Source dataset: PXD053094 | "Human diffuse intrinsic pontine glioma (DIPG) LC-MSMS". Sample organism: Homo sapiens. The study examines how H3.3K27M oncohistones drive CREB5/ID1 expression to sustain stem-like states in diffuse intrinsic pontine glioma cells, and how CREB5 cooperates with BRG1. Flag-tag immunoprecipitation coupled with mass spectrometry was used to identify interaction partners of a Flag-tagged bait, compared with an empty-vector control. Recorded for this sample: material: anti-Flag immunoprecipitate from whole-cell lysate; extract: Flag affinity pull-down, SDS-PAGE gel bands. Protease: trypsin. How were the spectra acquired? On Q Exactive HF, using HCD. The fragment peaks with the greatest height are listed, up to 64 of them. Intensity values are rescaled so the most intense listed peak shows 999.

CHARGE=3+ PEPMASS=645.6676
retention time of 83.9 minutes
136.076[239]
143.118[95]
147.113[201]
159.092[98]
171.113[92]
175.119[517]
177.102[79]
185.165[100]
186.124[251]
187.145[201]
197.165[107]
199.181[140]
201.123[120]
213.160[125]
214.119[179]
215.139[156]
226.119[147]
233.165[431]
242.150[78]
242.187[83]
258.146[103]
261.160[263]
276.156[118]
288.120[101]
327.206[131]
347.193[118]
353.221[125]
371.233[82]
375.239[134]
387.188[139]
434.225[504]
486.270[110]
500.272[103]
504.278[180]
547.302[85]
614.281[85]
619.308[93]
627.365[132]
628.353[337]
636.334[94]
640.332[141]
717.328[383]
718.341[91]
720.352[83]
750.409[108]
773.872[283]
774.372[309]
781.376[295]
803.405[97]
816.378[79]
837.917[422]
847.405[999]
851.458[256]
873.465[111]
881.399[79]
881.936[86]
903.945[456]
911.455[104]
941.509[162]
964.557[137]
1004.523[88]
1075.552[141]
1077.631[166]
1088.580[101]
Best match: KLFIGGLSFETTDESLR plus a sodium ion in place of a proton (+21.982 Da), site not determined (confidence 90%)
Neutral mass: 1933.981 Da
Explained peaks: y1 (175.119), b3-H2O^2 (186.124), b2 (242.187), internal GLS (258.146), y3 (375.239), y4-H2O (486.270), y4 (504.278), y5 (619.308), y13^2 (717.328), y6 (720.352), y14^2 (773.872), y14^2 iso1 (774.372), y15^2 (847.405), y16^2 (903.945)